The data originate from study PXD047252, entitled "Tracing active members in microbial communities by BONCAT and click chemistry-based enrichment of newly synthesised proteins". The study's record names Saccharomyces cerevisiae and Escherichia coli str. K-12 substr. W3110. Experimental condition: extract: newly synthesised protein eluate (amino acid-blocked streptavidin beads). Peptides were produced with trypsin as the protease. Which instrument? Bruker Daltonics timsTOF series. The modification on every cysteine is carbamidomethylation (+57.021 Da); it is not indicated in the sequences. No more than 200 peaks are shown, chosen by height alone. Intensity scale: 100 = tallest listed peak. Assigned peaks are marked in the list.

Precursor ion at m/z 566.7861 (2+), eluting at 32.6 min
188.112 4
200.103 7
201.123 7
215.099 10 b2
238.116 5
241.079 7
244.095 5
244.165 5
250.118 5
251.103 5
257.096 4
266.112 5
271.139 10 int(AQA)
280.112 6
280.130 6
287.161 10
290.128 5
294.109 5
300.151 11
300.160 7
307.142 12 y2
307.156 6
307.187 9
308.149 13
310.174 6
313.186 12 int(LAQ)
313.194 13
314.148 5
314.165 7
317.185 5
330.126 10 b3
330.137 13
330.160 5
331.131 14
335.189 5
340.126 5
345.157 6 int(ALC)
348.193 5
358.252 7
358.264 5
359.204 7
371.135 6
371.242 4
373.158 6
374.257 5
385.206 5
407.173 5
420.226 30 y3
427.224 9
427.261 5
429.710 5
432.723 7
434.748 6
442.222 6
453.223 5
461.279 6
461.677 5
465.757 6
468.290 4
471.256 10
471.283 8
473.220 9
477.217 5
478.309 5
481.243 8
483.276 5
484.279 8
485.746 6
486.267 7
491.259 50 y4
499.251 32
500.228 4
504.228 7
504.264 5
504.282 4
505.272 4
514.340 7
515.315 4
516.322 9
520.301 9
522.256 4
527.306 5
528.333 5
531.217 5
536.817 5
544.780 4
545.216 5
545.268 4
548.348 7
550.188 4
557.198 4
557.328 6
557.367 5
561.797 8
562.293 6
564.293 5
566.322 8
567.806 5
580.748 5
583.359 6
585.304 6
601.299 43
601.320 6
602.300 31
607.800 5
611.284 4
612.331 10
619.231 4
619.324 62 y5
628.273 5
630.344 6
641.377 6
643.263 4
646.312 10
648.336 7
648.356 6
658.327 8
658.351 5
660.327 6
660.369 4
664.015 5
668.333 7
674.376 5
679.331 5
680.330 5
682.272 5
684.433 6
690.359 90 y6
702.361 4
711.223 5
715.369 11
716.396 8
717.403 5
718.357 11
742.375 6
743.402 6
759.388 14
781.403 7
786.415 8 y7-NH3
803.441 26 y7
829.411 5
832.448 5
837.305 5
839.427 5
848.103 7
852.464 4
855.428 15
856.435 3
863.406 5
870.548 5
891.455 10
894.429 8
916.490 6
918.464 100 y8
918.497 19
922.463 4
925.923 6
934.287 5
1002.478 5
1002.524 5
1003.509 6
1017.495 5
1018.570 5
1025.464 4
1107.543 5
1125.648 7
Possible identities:
1. DVDLAQALCK, firm, 99%
Calculated monoisotopic mass: 1131.5594 Da; Error: -1.6 ppm; Share of listed intensity explained: 29%; Backbone bonds with an ion: 7 of 9; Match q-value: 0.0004; Protein match: Putative ABC transporter arginine-binding protein 2 (artI, P30859); Position in protein: 47-56; Organism: Escherichia coli; Precursor neutral mass: 1131.558 Da; Specificity: one end was not made by the enzyme; Stretches of unproven order: D1-V2, C9-K10